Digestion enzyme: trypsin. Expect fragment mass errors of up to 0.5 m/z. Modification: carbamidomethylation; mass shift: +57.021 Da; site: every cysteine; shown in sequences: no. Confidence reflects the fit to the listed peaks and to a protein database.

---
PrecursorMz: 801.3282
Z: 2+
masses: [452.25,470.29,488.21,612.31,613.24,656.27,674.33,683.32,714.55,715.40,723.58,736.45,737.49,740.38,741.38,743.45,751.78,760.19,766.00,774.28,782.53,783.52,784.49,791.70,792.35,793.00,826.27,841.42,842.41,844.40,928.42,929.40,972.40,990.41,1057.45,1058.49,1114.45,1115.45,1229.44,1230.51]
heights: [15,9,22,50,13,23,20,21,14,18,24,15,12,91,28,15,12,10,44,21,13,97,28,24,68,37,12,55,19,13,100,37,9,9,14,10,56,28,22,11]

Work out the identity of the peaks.
y3 = 452.25, b5-H2O = 470.29, b5 = 488.21, y4 = 612.31, y4+i = 613.24, b7-H2O = 656.27, b7 = 674.33, y5 = 683.32, y13^2 = 723.58, y6 = 740.38, y6+i = 741.38, y14^2 = 751.78, precursor-H2O^2 = 792.35, y7 = 841.42, y7+i = 842.41, b9-H2O = 844.40, y8 = 928.42, y8+i = 929.40, b11-H2O = 972.40, b11 = 990.41, y9 = 1057.45, y9+i = 1058.49, y10 = 1114.45, y10+i = 1115.45, y11 = 1229.44, y11+i = 1230.51

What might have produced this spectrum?
VGSEDGESTGACNYR - near certain, 99%

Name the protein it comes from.
Solute carrier organic anion transporter family member (CGI_10014445, K1RHG5), residues 437 to 451 (not unique: other genes encoding it, 1).

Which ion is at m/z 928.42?
At m/z 928.42 the ion is y8, which denotes the last 8 residues (STGACNYR), charge 1+.

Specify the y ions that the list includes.
y3, y4, y5, y6, y7, y8, y9, y10, y11, y13 and y14.